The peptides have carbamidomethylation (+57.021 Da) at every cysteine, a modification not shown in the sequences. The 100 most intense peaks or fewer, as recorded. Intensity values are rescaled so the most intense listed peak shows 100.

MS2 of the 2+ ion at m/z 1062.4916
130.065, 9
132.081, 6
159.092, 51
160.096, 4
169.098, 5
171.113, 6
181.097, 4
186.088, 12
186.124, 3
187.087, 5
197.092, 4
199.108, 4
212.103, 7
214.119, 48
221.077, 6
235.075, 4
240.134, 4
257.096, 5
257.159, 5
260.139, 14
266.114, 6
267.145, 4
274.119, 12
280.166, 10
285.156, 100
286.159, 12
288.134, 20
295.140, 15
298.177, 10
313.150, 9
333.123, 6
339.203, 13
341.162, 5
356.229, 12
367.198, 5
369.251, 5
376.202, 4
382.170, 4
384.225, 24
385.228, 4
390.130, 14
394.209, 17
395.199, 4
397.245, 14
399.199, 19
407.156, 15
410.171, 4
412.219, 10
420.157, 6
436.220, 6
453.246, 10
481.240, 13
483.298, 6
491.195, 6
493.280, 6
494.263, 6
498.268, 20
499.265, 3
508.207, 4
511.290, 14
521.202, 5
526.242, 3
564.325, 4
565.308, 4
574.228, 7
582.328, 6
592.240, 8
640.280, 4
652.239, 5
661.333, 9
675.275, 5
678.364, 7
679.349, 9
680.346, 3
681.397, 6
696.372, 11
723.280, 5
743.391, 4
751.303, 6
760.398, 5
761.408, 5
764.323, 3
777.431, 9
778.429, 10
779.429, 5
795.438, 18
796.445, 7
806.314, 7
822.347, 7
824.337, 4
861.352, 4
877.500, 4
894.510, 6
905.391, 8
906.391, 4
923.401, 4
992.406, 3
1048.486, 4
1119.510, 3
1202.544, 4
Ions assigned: 285.16 b3, 159.09 Imm-W, 214.12 b2, 384.23 b4, 498.27 b5, 288.13 int(TW), 399.20 int(NAVN), 795.44 b8, 407.16 y3, 295.14 int(NPT-H2O), 260.14 int(TW-CO), 397.25 int(PTVV), 481.24 b5-NH3, 274.12 int(WS), 286.16 b3 M+1, 356.23 a4, 186.09 int(NA), 696.37 b7, 298.18 int(PTV), 280.17 int(PTV-H2O), 412.22 int(VNPT), 679.35 b7-NH3, 777.43 b8-H2O, 313.15 int(NPT), 212.10 int(NP), 796.45 b8 M+1, 678.36 b7-H2O, 420.16 int(SM(+15.99)GQ), 333.12 int(M(+15.99)GQ), 221.08 y2, 894.51 b9, 171.11 int(AV), 367.20 b4-NH3, 257.16 a3, 160.10 Imm-W M+1, 385.23 b4 M+1, 235.08 int(SM(+15.99)), 508.21 y4, 181.10 int(PT-H2O), 199.11 int(PT), 267.15 b3-H2O, 197.09 b2-NH3, 764.32 y7, 186.12 a2, 680.35 b7-NH3 M+1
Putative IDs: {"VNAVNPTVVMTSM(+15.99)GQATWSD": "toss-up, 50%", "VNAVNPTVVM(+15.99)TSMGQATWSD": "toss-up, 45%"}
The doubt is over which residue is modified.
Protein match: L-xylulose reductase (DCXR, Q7Z4W1) | Measured neutral mass: 2122.969 Da

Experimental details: Sampled organism(s): Homo sapiens. Sample conditions: material: liver tissue; method: LC-MS/MS, Q Exactive HF. How were the ions fragmented? By HCD.